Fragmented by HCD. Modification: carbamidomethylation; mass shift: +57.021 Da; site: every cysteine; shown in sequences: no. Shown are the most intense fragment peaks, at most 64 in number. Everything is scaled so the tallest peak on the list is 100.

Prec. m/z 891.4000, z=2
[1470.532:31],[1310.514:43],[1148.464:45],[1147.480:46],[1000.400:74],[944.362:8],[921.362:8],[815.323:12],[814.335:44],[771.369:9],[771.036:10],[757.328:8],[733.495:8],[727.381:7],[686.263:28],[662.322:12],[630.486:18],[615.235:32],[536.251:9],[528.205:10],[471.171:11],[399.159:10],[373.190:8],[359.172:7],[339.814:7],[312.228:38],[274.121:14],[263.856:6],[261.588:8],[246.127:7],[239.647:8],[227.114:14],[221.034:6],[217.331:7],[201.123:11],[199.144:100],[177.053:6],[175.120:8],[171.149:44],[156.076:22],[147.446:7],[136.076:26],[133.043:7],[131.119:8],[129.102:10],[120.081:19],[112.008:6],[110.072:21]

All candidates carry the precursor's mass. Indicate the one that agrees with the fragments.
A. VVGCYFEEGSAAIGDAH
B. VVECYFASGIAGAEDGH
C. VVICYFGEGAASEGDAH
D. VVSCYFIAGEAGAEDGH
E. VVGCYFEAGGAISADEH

C = VVICYFGEGAASEGDAH. The number of matched b and y ions is 4 for A, 3 for B, 13 for C, 3 for D and 2 for E.

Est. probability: 99%
Interpreted peaks: b2 (199.144), y11 (1000.400), y12 (1147.480), a2 (171.149), y9 (814.335), y13 (1310.514), b3 (312.228), y6 (615.235), y14 (1470.532), y7 (686.263), imm(Y) (136.076), y1 (156.076), imm(H) (110.072), imm(F) (120.081), y2 (227.114), int. IC (274.121), int. CYF (471.171), y5 (528.205), y4 (399.159), int. VICY (536.251), int. VIC (373.190), imm(C(cam)) (133.043), int. IC-CO (246.127)